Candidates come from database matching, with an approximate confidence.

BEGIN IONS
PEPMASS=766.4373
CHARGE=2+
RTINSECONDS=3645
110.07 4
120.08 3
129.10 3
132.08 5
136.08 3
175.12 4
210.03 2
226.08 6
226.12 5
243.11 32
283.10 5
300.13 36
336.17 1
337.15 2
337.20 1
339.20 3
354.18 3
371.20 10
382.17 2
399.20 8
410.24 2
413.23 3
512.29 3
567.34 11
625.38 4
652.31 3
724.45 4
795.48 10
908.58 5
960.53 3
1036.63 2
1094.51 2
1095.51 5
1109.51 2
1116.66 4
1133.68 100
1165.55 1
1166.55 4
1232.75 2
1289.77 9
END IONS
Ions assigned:
mz,ion
175.12,y1+ +R
413.23,y3+ +TH
512.29,y4+ +V
625.38,y5+ +L
724.45,y6+ +V
795.48,y7+ +A
1036.63,y9+ +QI
1133.68,y10+ +P
567.34,y10++
1232.75,y11+ +V
1289.77,y12+ +G
243.11,b2+ +NQ
300.13,b3+ +G
399.20,b4+ +V
1116.66,y10-NH3+
226.08,b2-NH3+
283.10,b3-NH3+
382.17,b4-NH3+
371.20,a4+
226.12,PQ internal
339.20,PQI internal
410.24,PQIA internal
110.07,imm(H)
ID: NQGVPQIAVLVTHR
Assignment confidence: good
Chemical formula: C67H114N22O19; Calculated monoisotopic mass: 1530.8631 Da; Matched intensity: 84%; Bonds covered: 10 of 13; Neutral mass: 1530.860 Da

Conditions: This one is from Homo sapiens. Conditions of this sample: material: lung tissue; clinical group: adjacent non-malignant lung tissue; method: nanoLC-MS/MS, Q Exactive Plus, data-dependent, label-free. The digestion used trypsin. Peptides were fragmented with HCD.